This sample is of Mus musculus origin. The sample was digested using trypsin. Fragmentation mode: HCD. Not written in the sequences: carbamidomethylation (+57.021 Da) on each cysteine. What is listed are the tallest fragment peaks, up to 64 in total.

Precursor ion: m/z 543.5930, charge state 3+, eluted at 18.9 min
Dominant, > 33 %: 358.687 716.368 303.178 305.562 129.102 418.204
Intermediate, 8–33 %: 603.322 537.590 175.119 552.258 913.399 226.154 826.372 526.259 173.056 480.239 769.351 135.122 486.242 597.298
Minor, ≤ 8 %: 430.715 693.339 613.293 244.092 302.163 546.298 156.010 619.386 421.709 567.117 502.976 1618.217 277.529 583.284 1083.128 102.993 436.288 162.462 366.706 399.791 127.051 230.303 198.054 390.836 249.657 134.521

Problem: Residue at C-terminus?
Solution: Arginine, i.e. R.

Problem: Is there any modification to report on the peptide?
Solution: Yes: oxidation on P12.

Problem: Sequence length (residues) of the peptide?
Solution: Number of residues: 18.

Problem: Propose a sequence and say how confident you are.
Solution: GDAGPKGADGSP[Oxidation]GKDGAR
Probability correct: 90%

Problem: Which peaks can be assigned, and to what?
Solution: 358.687 (y7++); 716.368 (y7); 303.178 (y3); 418.204 (y4); 603.322 (y6); 537.590 (p-H2O+++); 175.119 (y1); 552.258 (y12++); 913.399 (b11); 226.154 (internal-PK); 826.372 (b10); 526.259 (b6); 173.056 (b2); 769.351 (b9); 486.242 (y16+++); 430.715 (y9++); 693.339 (y15++); 244.092 (b3); 302.163 (y6++); 546.298 (y5); 421.709 (y9-H2O++); 583.284 (b7)